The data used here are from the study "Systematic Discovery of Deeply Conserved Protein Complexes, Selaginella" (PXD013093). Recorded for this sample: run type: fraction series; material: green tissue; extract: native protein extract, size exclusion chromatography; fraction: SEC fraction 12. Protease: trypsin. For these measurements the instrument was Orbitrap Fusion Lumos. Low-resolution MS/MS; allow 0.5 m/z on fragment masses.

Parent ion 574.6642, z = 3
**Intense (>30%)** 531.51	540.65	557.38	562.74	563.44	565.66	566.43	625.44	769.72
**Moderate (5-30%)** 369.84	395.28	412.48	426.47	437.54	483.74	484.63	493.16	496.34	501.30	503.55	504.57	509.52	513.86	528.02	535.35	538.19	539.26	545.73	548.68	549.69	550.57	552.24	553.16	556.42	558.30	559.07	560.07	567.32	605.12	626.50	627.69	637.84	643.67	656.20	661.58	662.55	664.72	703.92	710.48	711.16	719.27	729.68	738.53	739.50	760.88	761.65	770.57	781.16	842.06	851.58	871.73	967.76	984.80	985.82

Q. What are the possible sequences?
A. ALTYLVPLLLETM(ox)TK (99%)

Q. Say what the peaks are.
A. y6 2+ 369.84 | y3 395.28 | y7 2+ 426.47 | b9 2+ 493.16 | y4 496.34 | y9 2+ 531.51 | b10-H2O 2+ 540.65 | b10 2+ 549.69 | y5 625.44 | y5 iso1 626.50 | y11 2+ 637.84 | b6 661.58 | b12 2+ 664.72 | y12 2+ 719.27 | y6 738.53 | y13 2+ 769.72 | y7 851.58 | b8 871.73 | b9 984.80 | b9 iso1 985.82

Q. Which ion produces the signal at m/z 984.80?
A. The ion at m/z 984.80 is b9, corresponding to the first 9 residues (ALTYLVPLL), charge 1+.

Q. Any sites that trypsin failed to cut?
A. No missed sites.

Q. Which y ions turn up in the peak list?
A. y3, y4, y5, y6, y7, y9, y11, y12 and y13.

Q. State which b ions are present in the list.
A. b6, b8, b9, b10 and b12.